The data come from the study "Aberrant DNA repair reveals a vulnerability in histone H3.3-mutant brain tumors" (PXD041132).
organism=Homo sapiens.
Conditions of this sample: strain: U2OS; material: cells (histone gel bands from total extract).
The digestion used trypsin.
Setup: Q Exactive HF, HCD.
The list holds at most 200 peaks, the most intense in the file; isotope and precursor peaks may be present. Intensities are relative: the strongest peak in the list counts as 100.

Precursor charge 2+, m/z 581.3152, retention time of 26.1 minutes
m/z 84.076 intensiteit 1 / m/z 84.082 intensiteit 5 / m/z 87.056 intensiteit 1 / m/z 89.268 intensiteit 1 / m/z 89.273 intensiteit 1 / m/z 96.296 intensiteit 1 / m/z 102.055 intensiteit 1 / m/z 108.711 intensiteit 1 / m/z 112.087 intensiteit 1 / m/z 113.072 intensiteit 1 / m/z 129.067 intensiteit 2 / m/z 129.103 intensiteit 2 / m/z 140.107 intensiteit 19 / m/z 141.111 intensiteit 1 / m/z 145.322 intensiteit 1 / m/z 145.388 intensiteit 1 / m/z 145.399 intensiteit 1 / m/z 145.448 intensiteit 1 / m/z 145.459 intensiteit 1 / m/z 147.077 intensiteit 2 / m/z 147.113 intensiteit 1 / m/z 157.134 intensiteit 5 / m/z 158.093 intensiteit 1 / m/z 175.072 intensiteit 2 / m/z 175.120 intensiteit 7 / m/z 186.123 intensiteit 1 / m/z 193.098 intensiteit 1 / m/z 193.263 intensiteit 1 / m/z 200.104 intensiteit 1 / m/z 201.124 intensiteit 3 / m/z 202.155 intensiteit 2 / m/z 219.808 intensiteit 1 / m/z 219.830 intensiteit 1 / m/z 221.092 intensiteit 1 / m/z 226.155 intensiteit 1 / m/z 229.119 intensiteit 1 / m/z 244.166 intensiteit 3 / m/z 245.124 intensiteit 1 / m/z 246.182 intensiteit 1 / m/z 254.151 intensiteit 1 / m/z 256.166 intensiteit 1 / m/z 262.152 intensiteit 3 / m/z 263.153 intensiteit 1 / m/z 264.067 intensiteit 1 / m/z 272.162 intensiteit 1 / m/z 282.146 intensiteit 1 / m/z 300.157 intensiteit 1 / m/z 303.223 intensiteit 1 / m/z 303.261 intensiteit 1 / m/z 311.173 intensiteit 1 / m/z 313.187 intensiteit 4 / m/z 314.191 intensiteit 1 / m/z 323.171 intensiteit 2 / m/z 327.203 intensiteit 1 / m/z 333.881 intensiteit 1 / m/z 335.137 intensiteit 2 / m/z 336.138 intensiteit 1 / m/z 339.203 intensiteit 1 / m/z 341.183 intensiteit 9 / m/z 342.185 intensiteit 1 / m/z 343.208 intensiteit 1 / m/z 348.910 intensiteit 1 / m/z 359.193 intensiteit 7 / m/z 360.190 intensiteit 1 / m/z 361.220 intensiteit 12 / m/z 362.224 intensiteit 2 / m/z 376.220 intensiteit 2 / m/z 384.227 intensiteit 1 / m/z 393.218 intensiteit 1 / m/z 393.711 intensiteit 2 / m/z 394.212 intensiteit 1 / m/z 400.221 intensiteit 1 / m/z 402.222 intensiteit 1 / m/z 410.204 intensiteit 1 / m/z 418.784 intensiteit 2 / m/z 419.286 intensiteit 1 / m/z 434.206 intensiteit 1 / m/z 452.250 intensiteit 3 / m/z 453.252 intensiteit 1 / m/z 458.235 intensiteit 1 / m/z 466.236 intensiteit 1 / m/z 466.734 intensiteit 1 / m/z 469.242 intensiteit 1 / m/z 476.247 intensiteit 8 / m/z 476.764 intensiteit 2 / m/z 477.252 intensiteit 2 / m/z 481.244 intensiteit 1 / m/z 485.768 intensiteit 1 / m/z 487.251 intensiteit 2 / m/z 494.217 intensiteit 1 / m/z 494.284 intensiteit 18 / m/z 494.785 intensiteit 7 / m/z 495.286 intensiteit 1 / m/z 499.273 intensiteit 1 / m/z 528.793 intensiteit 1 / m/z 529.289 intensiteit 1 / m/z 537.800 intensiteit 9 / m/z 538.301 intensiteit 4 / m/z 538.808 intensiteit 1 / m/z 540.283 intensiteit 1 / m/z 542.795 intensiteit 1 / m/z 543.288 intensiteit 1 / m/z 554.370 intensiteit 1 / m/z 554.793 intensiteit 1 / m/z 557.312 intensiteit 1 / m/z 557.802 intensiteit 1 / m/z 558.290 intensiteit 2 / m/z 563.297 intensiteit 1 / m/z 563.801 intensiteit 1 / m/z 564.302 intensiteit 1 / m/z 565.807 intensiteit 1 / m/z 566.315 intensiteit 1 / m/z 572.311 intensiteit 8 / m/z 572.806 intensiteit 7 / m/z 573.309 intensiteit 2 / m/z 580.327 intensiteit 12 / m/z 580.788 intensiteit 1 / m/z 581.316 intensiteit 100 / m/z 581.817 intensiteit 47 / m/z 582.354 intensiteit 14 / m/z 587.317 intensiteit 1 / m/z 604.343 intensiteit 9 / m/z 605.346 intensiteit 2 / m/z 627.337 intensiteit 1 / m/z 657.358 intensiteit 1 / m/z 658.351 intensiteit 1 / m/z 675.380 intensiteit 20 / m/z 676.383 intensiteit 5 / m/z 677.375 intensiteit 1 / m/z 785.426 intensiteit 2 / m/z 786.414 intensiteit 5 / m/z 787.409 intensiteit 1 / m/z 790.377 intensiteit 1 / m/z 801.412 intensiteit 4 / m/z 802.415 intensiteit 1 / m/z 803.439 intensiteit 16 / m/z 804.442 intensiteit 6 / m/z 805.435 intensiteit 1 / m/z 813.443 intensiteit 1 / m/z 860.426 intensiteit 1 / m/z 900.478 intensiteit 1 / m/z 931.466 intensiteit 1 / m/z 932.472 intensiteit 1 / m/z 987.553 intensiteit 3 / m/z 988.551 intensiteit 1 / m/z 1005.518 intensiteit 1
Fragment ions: 84.082: immonium K-NH3, 112.087: immonium R-NH3, 147.077: a2+, 158.093: y1-NH3+, 175.072: b2+, 175.120: y1+, 200.104: internal-QA, 244.166: internal-SK(+56.03)-CO, 245.124: y2-NH3+, 254.151: internal-SK(+56.03)-H2O, 262.152: y2+, 263.153: y2+ iso1, 272.162: internal-SK(+56.03), 313.187: internal-K(+56.03)Q, 314.191: internal-K(+56.03)Q iso1, 341.183: b3-H2O+, 342.185: b3-H2O+ iso1, 343.208: y3-H2O+, 359.193: b3+, 361.220: y3+, 362.224: y3+ iso1, 384.227: internal-K(+56.03)QA, 393.218: y7-H2O++, 393.711: y7-NH3++, 394.212: y7-NH3++ iso1, 400.221: internal-SK(+56.03)Q, 402.222: y7++, 458.235: y4-H2O+, 469.242: b4-H2O+, 476.247: y4+, 477.252: y4+ iso1, 485.768: y8-NH3++, 487.251: b4+, 494.284: y8++, 494.785: y8++ iso1, 495.286: y8++ iso2, 528.793: y9-H2O++, 529.289: y9-NH3++, 537.800: y9++, 538.301: y9++ iso1, 538.808: y9++ iso2, 540.283: b5-H2O+, 558.290: b5+, 572.311: parent-H2O++, 581.316: parent++, 581.817: parent++ iso1, 587.317: y5-NH3+, 604.343: y5+, 605.346: y5+ iso1, 658.351: y6-NH3+, 675.380: y6+, 676.383: y6+ iso1, 785.426: y7-H2O+, 786.414: y7-NH3+, 801.412: b7+, 802.415: b7+ iso1, 803.439: y7+, 804.442: y7+ iso1, 900.478: b8+, 987.553: y8+, 988.551: y8+ iso1
Candidate: SSK(+56.03)QAKDVSR, probability 90%
Modifications: propionylation on K3; Elemental formula: C47H84N16O18; Precursor mass error: +0.8 ppm; Cleavages seen: 9 of 9; Source protein: Clathrin light chain A (CLTA, P09496); Position in protein: 224-233; Neutral mass: 1160.616 Da; Residues whose order the peaks leave open: none